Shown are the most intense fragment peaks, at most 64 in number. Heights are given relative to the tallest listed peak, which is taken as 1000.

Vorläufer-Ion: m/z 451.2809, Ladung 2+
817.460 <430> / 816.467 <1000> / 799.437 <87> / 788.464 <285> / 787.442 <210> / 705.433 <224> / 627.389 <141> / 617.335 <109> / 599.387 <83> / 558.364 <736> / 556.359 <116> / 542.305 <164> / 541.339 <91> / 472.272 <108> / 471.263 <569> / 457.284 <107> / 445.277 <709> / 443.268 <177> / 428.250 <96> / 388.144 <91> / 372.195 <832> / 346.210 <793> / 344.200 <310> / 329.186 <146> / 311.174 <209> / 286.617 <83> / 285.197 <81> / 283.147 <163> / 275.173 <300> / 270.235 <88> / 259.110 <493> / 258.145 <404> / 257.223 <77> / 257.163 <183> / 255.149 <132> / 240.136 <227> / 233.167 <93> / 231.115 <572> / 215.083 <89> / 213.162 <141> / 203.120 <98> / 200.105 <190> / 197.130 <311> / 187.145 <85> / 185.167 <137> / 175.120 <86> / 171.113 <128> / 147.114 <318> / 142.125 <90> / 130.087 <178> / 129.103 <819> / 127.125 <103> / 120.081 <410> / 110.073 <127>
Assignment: LT(-18.01)FLVAQK
Conf.: strong
Elemental formula: C44H72N10O10; Matched intensity: 57%; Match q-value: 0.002; Organism: Homo sapiens; Measured neutral mass: 900.547 Da
Labelled peaks: 120.081 is imm. F | 129.103 is y1-H2O | 130.087 is y1-NH3 | 147.114 is y1 | 171.113 is internal VA | 185.167 is internal LV-CO | 197.130 is b2 | 200.105 is internal AQ | 203.120 is internal T(-18.01)F-CO | 213.162 is internal LV | 231.115 is internal T(-18.01)F | 257.163 is y2-H2O | 258.145 is y2-NH3 | 275.173 is y2 | 329.186 is y3-NH3 | 344.200 is b3 | 346.210 is y3 | 428.250 is y4-NH3 | 443.268 is internal T(-18.01)FLV | 445.277 is y4 | 457.284 is b4 | 541.339 is y5-NH3 | 558.364 is y5 | 627.389 is b6 | 705.433 is y6 | 788.464 is y7

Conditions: Taxonomy: Homo sapiens. The sample: material: RNA pull-down eluate; treatment: bait: biotinylated antisense HILPS RNA (control). Peptides were generated by digestion with trypsin. Peptides were fragmented with HCD and the spectra were recorded on Q Exactive.